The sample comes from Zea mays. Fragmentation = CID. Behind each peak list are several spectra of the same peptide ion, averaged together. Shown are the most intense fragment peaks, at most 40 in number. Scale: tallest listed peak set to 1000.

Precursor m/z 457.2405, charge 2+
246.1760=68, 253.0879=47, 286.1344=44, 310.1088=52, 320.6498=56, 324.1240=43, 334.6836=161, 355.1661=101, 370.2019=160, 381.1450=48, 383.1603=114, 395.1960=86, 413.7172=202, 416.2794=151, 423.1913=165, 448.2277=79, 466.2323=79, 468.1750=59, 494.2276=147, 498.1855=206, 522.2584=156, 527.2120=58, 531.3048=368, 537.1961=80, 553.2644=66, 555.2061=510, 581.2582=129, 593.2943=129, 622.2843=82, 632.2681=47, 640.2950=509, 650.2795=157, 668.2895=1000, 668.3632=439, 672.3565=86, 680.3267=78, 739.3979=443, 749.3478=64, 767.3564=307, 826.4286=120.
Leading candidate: SSAHDGLVK (99%)
Modified residues: none
Theoretical neutral mass: 912.4665 Da
Explained intensity: 83%
Peak annotations:
- 246.1760: y2 +VK
- 416.2794: y4 +GL
- 531.3048: y5 +D
- 668.3632: y6 +H
- 334.6836: y6^2+
- 739.3979: y7 +A
- 370.2019: y7^2+
- 826.4286: y8 +S
- 413.7172: y8^2+
- 383.1603: b4
- 498.1855: b5 +D
- 555.2061: b6 +G
- 668.2895: b7 +L
- 767.3564: b8 +V
- 537.1961: b6-H2O
- 650.2795: b7-H2O
- 749.3478: b8-H2O
- 355.1661: a4
- 527.2120: a6
- 640.2950: a7
- 448.2277: precursor-H2O^2+
- 253.0879: internal HD
- 286.1344: internal DGL
- 310.1088: internal HDG
- 324.1240: internal AHD
- 381.1450: internal AHDG
- 423.1913: internal HDGL